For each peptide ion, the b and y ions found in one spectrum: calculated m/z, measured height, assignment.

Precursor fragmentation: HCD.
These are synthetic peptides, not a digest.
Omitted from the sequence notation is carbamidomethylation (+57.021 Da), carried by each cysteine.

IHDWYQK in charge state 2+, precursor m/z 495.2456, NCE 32
147.113 ... 15 [y1]
251.150 ... 38 [b2]
275.171 ... 11 [y2]
366.177 ... 16 [b3]
438.235 ... 12 [y3]
438.704 ... 100 [y6++]
552.257 ... 7 [b4]
624.314 ... 15 [y4]
715.320 ... 8 [b5]
739.341 ... 42 [y5]
843.378 ... 2 [b6]
876.400 ... 10 [y6]

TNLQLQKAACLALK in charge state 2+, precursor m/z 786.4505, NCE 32
147.113 ... 43 [y1]
216.098 ... 100 [b2]
260.197 ... 40 [y2]
329.182 ... 53 [b3]
331.234 ... 26 [y3]
444.318 ... 13 [y4]
457.241 ... 36 [b4]
558.334 ... 3 [y10++]
564.795 ... 4 [b10++]
570.325 ... 22 [b5]
604.349 ... 22 [y5]
621.337 ... 4 [b11++]
622.363 ... 17 [y11++]
656.856 ... 3 [b12++]
675.386 ... 25 [y6]
678.905 ... 37 [y12++]
698.383 ... 12 [b6]
735.927 ... 4 [y13++]
746.423 ... 53 [y7]
826.478 ... 3 [b7]
874.518 ... 53 [y8]
897.515 ... 10 [b8]
968.552 ... 14 [b9]
1002.576 ... 48 [y9]
1115.661 ... 56 [y10]
1128.583 ... 10 [b10]
1241.667 ... 3 [b11]
1243.719 ... 26 [y11]
1312.704 ... 9 [b12]
1356.803 ... 7 [y12]

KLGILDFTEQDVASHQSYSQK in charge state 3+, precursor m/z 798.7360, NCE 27
147.113 ... 30 [y1]
242.186 ... 25 [b2]
275.171 ... 8 [y2]
299.208 ... 5 [b3]
362.203 ... 28 [y3]
412.292 ... 35 [b4]
439.212 ... 21 [y7++]
482.728 ... 29 [y8++]
518.246 ... 22 [y9++]
525.267 ... 11 [y4]
525.376 ... 22 [b5]
567.781 ... 49 [y10++]
573.314 ... 4 [b10++]
612.299 ... 24 [y5]
625.294 ... 11 [y11++]
630.827 ... 36 [b11++]
640.403 ... 23 [b6]
680.361 ... 12 [b12++]
689.323 ... 15 [y12++]
740.357 ... 34 [y6]
753.845 ... 13 [y13++]
804.368 ... 17 [y14++]
827.925 ... 13 [b15++]
877.416 ... 32 [y7]
877.903 ... 39 [y15++]
888.519 ... 13 [b8]
891.955 ... 21 [b16++]
935.416 ... 51 [y16++]
964.448 ... 52 [y8]
991.958 ... 76 [y17++]
1017.002 ... 15 [b18++]
1035.485 ... 64 [y9]
1048.500 ... 13 [y18++]
1060.518 ... 17 [b19++]
1077.011 ... 100 [y19++]
1124.548 ... 17 [b20++]
1133.553 ... 67 [y20++]
1134.554 ... 55 [y10]
1145.620 ... 7 [b10]
1249.581 ... 17 [y11]
1260.647 ... 38 [b11]
1359.715 ... 7 [b12]
1377.639 ... 9 [y12]
1430.753 ... 5 [b13]
1506.682 ... 5 [y13]
1517.785 ... 6 [b14]
1607.730 ... 4 [y14]
1754.798 ... 3 [y15]

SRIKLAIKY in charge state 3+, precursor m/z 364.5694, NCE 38
182.081 ... 27 [y1]
243.163 ... 2 [b4++]
244.140 ... 100 [b2]
299.705 ... 15 [b5++]
310.176 ... 66 [y2]
335.224 ... 5 [b6++]
357.224 ... 20 [b3]
423.260 ... 7 [y3]
485.319 ... 74 [b4]
494.297 ... 7 [y4]
598.404 ... 12 [b5]
607.381 ... 1 [y5]
669.441 ... 26 [b6]
782.525 ... 3 [b7]

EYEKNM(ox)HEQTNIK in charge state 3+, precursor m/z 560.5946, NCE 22
147.113 ... 18 [y1]
293.113 ... 17 [b2]
435.227 ... 6 [y7++]
474.698 ... 20 [b7++]
508.745 ... 4 [y8++]
565.767 ... 29 [y9++]
603.346 ... 19 [y5]
629.814 ... 51 [y10++]
694.335 ... 100 [y11++]
710.794 ... 13 [b11++]
732.389 ... 21 [y6]
767.336 ... 33 [b12++]
775.867 ... 11 [y12++]

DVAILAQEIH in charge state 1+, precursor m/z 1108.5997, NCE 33
156.077 ... 55 [y1]
215.103 ... 20 [b2]
269.161 ... 27 [y2]
286.140 ... 100 [b3]
398.203 ... 18 [y3]
399.224 ... 88 [b4]
512.308 ... 41 [b5]
526.262 ... 15 [y4]
583.345 ... 34 [b6]
597.299 ... 29 [y5]
710.383 ... 14 [y6]
711.404 ... 10 [b7]
823.467 ... 5 [y7]
840.446 ... 27 [b8]
894.504 ... 4 [y8]
953.530 ... 3 [b9]
993.573 ... 2 [y9]